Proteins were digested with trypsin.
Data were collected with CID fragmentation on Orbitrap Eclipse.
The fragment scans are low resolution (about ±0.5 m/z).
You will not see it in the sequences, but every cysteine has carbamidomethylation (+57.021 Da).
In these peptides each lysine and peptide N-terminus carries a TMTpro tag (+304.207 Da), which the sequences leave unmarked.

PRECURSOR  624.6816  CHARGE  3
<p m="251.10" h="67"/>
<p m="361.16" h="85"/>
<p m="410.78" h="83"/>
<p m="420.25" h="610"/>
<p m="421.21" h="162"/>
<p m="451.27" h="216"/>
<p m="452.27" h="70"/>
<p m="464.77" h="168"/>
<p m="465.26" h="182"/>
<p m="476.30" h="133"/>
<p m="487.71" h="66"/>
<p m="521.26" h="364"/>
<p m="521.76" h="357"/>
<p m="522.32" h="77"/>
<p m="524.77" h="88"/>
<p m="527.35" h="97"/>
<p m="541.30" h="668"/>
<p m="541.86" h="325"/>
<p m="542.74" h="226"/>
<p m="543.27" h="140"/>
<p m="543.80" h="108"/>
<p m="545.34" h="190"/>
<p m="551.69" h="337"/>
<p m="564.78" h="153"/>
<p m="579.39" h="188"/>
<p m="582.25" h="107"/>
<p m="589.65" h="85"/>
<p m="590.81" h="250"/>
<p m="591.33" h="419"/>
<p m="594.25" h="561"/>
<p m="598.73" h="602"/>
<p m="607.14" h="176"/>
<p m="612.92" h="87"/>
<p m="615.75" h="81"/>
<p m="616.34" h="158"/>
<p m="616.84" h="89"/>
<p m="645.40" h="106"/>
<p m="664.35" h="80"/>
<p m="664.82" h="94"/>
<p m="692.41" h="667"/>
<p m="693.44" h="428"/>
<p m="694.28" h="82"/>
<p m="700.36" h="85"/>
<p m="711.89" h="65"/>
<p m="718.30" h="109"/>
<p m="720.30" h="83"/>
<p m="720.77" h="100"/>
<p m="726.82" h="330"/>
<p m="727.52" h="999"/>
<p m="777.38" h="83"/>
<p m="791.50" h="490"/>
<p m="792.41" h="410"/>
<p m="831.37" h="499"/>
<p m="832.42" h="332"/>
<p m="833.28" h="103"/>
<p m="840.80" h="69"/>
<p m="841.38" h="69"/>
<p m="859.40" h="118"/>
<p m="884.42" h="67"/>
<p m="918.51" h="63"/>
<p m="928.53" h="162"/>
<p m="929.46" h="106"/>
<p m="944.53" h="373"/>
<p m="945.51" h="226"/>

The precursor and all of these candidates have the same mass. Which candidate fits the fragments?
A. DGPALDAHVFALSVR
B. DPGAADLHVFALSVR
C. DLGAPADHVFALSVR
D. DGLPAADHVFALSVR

The peptide is DPGAADLHVFALSVR (B).

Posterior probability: 0.99
Peak identities:
  361.16 y(3)
  420.25 b(1)
  421.21 b(1) isotope
  465.26 y(8)++
  521.26 y(9)++
  527.35 y(5)-H2O
  541.30 b(8)++
  545.34 y(5)
  590.81 b(9)++
  645.40 b(4)
  664.82 b(10)++
  692.41 y(6)
  700.36 b(11)++
  726.82 y(14)++
  791.50 y(7)
  831.37 b(6)
  832.42 b(6) isotope
  928.53 y(8)
  929.46 y(8) isotope
  944.53 b(7)
  945.51 b(7) isotope